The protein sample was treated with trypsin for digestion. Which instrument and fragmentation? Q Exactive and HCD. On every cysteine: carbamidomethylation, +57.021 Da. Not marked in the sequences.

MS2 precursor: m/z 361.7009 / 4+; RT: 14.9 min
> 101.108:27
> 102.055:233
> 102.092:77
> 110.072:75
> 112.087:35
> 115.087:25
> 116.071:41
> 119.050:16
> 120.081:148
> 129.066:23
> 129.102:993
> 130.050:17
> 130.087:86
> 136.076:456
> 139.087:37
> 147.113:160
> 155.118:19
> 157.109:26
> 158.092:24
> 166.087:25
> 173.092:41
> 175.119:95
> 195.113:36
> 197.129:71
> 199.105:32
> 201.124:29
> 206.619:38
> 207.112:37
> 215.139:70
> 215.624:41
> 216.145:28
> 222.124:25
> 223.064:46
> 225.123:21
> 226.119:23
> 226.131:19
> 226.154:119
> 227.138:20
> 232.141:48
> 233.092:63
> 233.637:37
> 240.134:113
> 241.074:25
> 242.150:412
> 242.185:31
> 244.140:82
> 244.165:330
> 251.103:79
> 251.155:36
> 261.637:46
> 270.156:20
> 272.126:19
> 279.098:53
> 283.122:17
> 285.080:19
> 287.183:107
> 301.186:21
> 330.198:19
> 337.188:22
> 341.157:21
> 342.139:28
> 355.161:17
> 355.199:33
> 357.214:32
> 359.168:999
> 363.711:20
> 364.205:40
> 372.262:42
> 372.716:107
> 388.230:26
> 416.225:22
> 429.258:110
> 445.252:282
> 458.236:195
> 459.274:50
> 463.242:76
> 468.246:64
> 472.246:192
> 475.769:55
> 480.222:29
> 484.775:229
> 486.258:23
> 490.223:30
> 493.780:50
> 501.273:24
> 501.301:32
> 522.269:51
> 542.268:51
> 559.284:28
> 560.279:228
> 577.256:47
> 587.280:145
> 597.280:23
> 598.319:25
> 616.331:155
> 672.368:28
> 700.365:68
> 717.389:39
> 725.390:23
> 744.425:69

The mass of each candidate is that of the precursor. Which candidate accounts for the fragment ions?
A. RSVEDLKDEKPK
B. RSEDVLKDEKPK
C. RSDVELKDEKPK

C, that is, RSDVELKDEKPK.

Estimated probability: 0.99
Matched peaks:
ion	m/z
Imm-K	101.108
Imm-E	102.055
Imm-R-NH3	112.087
y1-H2O	129.102
y1-NH3	130.087
y1	147.113
a2	216.145
b2-H2O	226.131
y2-H2O	226.154
y2-NH3	227.138
y4-H2O^2+	242.150
internal-LK	242.185
b2	244.140
y2	244.165
y4^2+	251.155
internal-EKP-H2O	337.188
b3-H2O	341.157
b3-NH3	342.139
internal-EKP	355.199
internal-LKD	357.214
b3	359.168
y6-H2O^2+	363.711
y6-NH3^2+	364.205
y3	372.262
y6^2+	372.716
y7^2+	429.258
b4	458.236
b8-H2O^2+	463.242
b8^2+	472.246
y8-H2O^2+	484.775
internal-ELKD	486.258
y8^2+	493.780
y4	501.301
a5	559.284
b5	587.280
y5-H2O	598.319
y5	616.331
a6	672.368
b6	700.365
y6	744.425